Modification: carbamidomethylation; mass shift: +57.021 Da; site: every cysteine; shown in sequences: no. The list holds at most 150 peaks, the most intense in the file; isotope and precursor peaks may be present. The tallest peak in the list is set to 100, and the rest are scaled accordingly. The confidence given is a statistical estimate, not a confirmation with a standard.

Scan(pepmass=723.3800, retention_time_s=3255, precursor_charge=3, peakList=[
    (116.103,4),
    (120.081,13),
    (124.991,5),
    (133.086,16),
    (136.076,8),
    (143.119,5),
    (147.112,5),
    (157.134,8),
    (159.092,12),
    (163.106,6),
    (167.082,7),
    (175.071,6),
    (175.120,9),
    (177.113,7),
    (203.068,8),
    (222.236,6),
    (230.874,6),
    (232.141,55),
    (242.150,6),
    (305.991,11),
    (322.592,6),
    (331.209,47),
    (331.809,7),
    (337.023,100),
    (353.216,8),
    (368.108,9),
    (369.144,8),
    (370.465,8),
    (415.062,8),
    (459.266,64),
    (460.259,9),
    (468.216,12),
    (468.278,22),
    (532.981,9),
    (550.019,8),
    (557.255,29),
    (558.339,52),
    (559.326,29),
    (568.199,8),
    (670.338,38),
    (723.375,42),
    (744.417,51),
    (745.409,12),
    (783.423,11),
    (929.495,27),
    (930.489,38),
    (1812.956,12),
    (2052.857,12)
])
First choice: SDPSVALLQQAQGQWVQVGR as its M+1 isotope, 0.65 or SDPSVALLQQ[Deamidated]AQGQWVQVGR, 0.05 or SDPSVALLQQAQ[Deamidated]GQWVQVGR, 0.05 or SDPSVALLQ[Deamidated]QAQGQWVQVGR, 0.05
Protein's organism: Homo sapiens | Measured neutral mass: 2167.118 Da (M+1 peak)
Marked peaks (first sequence): 175.120 y1+ +R, 232.141 y2+ +G, 331.209 y3+ +V, 459.266 y4+ +Q, 558.339 y5+ +V, 744.417 y6+ +W, 929.495 y8+ +GQ, 203.068 b2+ +SD, 557.255 b6+, 670.338 b7+ +L, 783.423 b8+ +L, 369.144 b4-H2O+, 468.216 b5-H2O+, 175.071 a2+, 242.150 int. LQ, 468.278 int. PSVAL, 159.092 imm. W

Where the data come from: Derived from Homo sapiens. The protein sample was treated with trypsin for digestion. Spectra were acquired by HCD fragmentation.